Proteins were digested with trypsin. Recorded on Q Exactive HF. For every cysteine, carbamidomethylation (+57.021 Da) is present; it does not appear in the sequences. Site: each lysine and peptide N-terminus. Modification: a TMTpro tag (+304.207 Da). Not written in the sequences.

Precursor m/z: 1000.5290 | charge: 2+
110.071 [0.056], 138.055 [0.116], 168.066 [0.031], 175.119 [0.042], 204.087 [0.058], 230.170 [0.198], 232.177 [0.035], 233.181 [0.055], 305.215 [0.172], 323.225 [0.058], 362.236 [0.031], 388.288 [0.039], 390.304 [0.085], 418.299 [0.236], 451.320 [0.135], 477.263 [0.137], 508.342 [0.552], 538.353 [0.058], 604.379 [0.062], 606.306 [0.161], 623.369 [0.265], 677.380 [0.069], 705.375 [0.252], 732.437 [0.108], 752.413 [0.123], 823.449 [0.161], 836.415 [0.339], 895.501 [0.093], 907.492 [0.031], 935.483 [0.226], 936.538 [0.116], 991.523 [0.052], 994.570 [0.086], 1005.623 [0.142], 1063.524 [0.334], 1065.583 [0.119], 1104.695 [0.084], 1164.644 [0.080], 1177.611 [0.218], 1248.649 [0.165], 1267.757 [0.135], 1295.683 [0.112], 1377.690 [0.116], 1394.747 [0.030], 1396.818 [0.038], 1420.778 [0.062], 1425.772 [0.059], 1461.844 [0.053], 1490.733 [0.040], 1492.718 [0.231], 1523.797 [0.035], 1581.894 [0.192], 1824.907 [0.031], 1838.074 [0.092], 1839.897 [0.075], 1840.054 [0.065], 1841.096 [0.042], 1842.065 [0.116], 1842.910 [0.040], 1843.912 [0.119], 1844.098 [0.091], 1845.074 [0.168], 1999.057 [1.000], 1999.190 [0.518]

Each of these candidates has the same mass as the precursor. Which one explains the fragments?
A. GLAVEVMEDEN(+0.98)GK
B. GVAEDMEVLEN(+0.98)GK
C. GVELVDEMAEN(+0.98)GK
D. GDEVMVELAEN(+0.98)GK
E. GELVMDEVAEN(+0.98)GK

Answer: D, GDEVMVELAEN(+0.98)GK. Compare the matched b and y ions: 8 for A, 8 for B, 10 for C, 21 for D and 10 for E.

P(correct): 99%
Marked peaks:
305.215: whole tag
362.236: b1
451.320: y1
477.263: b2
508.342: y2
606.306: b3
623.369: y3
677.380: a4
705.375: b4
752.413: y4
823.449: y5
836.415: b5
907.492: a6
935.483: b6
936.538: y6
991.523: precursor-H2O^2
1065.583: y7
1164.644: y8
1177.611: b8
1248.649: b9
1295.683: y9
1377.690: b10
1394.747: y10
1492.718: b11
1523.797: y11